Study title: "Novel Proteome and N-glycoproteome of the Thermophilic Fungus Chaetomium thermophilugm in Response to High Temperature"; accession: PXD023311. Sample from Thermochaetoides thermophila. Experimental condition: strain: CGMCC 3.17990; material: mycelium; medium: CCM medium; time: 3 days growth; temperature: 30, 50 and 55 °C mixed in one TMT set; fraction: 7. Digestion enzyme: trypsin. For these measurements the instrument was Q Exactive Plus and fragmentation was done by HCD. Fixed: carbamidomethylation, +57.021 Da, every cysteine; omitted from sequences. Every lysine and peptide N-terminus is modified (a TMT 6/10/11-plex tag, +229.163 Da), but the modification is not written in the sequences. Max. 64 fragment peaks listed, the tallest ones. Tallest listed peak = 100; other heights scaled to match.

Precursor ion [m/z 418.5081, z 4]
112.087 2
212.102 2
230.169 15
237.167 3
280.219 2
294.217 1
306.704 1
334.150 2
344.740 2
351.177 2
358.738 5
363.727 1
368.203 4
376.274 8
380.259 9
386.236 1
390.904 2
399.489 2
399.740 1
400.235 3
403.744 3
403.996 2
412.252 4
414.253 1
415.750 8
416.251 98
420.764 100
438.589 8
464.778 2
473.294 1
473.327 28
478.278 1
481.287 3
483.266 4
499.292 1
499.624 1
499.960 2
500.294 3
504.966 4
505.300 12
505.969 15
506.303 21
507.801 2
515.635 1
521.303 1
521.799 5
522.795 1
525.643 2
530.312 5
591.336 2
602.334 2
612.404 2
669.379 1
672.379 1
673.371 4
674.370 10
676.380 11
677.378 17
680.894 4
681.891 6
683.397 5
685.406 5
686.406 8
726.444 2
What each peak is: y1 +K (376.27), y2 +P (473.33), y2^2 (237.17), y5^2 +PNR (420.76), y6^2 +D (478.28), b1^2 +K (294.22), b2^2 +E (358.74), b3^2 +D (416.25), b4^2 +P (464.78), b5^2 +N (521.80), b6^3 +R (400.24), y3-NH3 (612.40), y3-NH3^2 (306.70), y4-NH3 (726.44), y4-NH3^2 (363.73), y5-NH3^2 (412.25), b6-NH3^2 (591.34), prec-NH3^4 (414.25), int PN (212.10), int PNR (368.20), imm R-NH3 (112.09), whole tag (230.17)
Best hit: KEDPNRPK
Confidence in the match: 99%
Modifications: only the fixed ones | Chemical formula: C65[13C]12H130N17[15N]3O20 | Theoretical neutral mass: 1670.0084 Da | Bonds covered: 7 of 7 | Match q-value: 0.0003 | Taxon: Chaetomium thermophilum | Observed mass: 1670.003 Da | Order taken from the database: none